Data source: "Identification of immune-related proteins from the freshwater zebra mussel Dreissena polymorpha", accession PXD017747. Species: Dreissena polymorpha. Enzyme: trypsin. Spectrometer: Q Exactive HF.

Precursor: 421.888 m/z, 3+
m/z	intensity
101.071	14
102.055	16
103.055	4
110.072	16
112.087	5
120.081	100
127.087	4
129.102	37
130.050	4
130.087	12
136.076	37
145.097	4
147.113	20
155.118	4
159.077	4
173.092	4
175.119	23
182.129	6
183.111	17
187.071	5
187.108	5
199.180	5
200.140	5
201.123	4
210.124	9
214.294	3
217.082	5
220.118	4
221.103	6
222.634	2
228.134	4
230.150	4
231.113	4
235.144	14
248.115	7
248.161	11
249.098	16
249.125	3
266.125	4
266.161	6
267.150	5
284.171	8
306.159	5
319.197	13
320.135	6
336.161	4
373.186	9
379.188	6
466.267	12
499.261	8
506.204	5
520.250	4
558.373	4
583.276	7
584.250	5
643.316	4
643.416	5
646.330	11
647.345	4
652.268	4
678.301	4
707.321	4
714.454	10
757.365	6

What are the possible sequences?
QVYVQFSQHK (confidence 99%)

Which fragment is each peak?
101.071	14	a1
102.055	16	unassigned
103.055	4	unassigned
110.072	16	imm H
112.087	5	unassigned
120.081	100	imm F
127.087	4	unassigned
129.102	37	y1-18
130.050	4	unassigned
130.087	12	y1-17
136.076	37	imm Y
145.097	4	unassigned
147.113	20	y1
155.118	4	unassigned
159.077	4	unassigned
173.092	4	unassigned
175.119	23	unassigned
182.129	6	unassigned
183.111	17	unassigned
187.071	5	unassigned
187.108	5	unassigned
199.180	5	unassigned
200.140	5	a2
201.123	4	unassigned
210.124	9	b2-18
214.294	3	unassigned
217.082	5	unassigned
220.118	4	unassigned
221.103	6	unassigned
222.634	2	unassigned
228.134	4	b2
230.150	4	unassigned
231.113	4	unassigned
235.144	14	unassigned
248.115	7	unassigned
248.161	11	unassigned
249.098	16	unassigned
249.125	3	unassigned
266.125	4	int. QH
266.161	6	y2-18
267.150	5	unassigned
284.171	8	y2
306.159	5	unassigned
319.197	13	unassigned
320.135	6	unassigned
336.161	4	unassigned
373.186	9	b3-18
379.188	6	y6-17^2+
466.267	12	unassigned
499.261	8	y4
506.204	5	unassigned
520.250	4	unassigned
558.373	4	unassigned
583.276	7	unassigned
584.250	5	unassigned
643.316	4	unassigned
643.416	5	unassigned
646.330	11	y5
647.345	4	unassigned
652.268	4	unassigned
678.301	4	unassigned
707.321	4	unassigned
714.454	10	unassigned
757.365	6	y6-17

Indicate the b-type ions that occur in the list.
b2.